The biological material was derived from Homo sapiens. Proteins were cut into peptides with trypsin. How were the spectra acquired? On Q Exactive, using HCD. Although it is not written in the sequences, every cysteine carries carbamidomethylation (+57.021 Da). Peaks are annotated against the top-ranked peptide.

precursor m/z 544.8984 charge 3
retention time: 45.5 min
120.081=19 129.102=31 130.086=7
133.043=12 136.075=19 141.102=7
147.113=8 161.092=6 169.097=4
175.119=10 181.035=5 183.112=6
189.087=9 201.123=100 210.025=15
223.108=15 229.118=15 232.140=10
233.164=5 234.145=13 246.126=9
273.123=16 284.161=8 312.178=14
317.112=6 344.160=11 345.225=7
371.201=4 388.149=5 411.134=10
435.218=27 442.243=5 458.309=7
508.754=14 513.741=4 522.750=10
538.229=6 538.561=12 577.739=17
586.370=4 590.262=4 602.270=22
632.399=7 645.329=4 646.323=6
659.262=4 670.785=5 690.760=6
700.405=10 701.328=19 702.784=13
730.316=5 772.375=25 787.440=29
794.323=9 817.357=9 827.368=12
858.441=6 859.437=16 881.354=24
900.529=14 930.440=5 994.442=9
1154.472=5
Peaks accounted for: 133.043 (imm(C(cam))) | 136.075 (imm(Y)) | 175.119 (y1) | 201.123 (a2) | 229.118 (b2) | 312.178 (y2) | 411.134 (SYC internal) | 577.739 (y9²⁺) | 590.262 (y4) | 670.785 (y11-CH4SO²⁺) | 702.784 (y11²⁺) | 794.323 (y6) | 817.357 (y7-CH4SO) | 881.354 (y7) | 930.440 (y8-CH4SO) | 994.442 (y8) | 1154.472 (y9)
Best match: DLSYCLSGM(ox)YDHR [high]
Modifications: oxidation on M9
Cleavages seen: 8 of 12
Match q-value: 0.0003
Protein match: Heterogeneous nuclear ribonucleoprotein F (HNRNPF, P52597)
Protein positions: 263-275
Taxon: Homo sapiens
Precursor neutral mass: 1631.673 Da
Stretches of unproven order: D1-L2, S3-Y4, G8-M9, Y10-D11
Probably mixed in: STLSNQLLGR (2+, m/z 544.81): 189.087 (b2) | 232.140 (y2) | 345.225 (y3) | 458.309 (y4) | 586.370 (y5) | 700.405 (y6) | 787.440 (y7) | 900.529 (y8)